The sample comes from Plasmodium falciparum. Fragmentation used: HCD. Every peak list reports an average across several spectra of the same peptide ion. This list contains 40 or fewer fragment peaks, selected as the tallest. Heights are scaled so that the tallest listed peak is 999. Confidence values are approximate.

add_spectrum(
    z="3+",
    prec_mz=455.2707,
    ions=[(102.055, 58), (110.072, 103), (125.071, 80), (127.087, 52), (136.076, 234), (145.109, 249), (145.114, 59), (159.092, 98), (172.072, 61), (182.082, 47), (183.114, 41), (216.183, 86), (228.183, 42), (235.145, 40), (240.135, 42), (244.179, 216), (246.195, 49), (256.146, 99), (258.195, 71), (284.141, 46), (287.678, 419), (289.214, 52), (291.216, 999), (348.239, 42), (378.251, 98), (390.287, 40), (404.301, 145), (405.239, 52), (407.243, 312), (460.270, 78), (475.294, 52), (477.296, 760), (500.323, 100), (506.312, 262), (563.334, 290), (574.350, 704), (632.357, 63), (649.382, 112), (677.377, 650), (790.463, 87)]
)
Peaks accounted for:
| m/z | ion |
|---|---|
| 136.076 | immonium Y |
| 145.109 | whole tag |
| 159.092 | immonium W |
| 172.072 | internal GN |
| 216.183 | a1+ |
| 244.179 | b1+ |
| 256.146 | internal PW-CO |
| 284.141 | internal PW |
| 287.678 | y3++ |
| 291.216 | y1+ |
| 407.243 | b2+ |
| 460.270 | y2-NH3+ |
| 477.296 | y2+ |
| 506.312 | b3+ |
| 563.334 | b4+ |
| 574.350 | y3+ |
| 649.382 | a5+ |
| 677.377 | b5+ |
| 790.463 | b6+ |
Proposed peptide: [iTRAQ4plex]-VYVGNLPWK[iTRAQ4plex] 99%
Formula: C61[13C]6H102N14[15N]2O14; Intensity explained: 81%; Cleavages seen: 8 of 8; Order not shown by the fragments: none